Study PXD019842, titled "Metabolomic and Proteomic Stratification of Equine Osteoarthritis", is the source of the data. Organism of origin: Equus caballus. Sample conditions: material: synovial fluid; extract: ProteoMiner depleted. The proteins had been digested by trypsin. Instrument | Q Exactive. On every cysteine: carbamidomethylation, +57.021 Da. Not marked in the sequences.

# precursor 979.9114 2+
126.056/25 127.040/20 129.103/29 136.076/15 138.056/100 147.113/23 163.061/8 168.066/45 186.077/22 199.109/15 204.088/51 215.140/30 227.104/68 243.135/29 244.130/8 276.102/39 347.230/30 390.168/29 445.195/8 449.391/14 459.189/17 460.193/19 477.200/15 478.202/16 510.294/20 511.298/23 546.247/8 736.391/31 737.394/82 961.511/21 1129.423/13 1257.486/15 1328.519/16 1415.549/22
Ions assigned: 276.102 y(2) | 546.247 y(4) | 1129.423 y(8) | 1257.486 y(9) | 1328.519 y(10) | 1415.549 y(11) | 243.135 b(2) | 445.195 b(4) | 215.140 a(2) | 136.076 imm Y
Hits:
1. LESDVSAQMEYCRNPC (99%)
Mods: only the fixed ones
Molecular formula: C78H123N23O30S3
Calculated monoisotopic mass: 1957.7968 Da
Share of listed intensity explained: 21%
Bond coverage: 8 of 15
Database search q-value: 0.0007
Cleavage: one end was not made by the enzyme
Order not shown by the fragments: L1-E2, S3-D4, M9-C12, R13-N14, P15-C16